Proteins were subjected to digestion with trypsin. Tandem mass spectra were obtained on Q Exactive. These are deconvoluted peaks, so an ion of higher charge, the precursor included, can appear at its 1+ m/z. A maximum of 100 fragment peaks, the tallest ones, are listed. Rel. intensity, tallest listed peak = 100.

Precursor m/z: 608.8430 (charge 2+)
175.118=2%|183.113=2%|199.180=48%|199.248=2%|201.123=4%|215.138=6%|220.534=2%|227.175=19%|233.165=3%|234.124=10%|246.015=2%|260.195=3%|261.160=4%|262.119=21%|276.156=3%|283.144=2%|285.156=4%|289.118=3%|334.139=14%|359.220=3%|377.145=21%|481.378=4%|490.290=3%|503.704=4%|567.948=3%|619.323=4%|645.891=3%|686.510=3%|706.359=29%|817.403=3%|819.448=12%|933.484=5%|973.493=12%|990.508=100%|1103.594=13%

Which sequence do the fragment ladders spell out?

The precursor, m/z 608.8430 with charge state 2+, has neutral mass 1215.671 Da.

From the C-terminus, the y series, with water plus one proton (19.018) as its origin:
y2 260.195: +241.177 = maybe K + L/I; order not shown
y4 490.290: +230.095 = maybe E + T, or M + V; order not shown
y5 619.323: +129.033 = E
y6 706.359: +87.036 = S
y7 819.448: +113.089 = L/I
y8 933.484: +114.036 = N
y9 990.508: +57.024 = G
y10 1103.594: +113.086 = L/I
What remains between the final y ion and the whole peptide (MH+)? 113.08 = L/I

The steps fix LLGNLSE[gap 230.095][gap 241.177], where a mass stands for residues that they leave open. L = Leu or Ile.

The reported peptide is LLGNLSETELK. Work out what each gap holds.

TE weighs 230.090, for the gap of 230.095.
LK weighs 241.179, for the gap of 241.177.
Total: 1215.671 Da calculated, 1215.671 Da from the precursor.

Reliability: 99%
Annotated peaks: {"internal LS-H2O": 183.113, "a2": 199.180, "internal LS": 201.123, "b2": 227.175, "y2": 260.195, "internal LGN": 285.156, "y4": 490.290, "y5": 619.323, "y6": 706.359, "y7": 819.448, "y8": 933.484, "y9-NH3": 973.493, "y9": 990.508, "y10": 1103.594}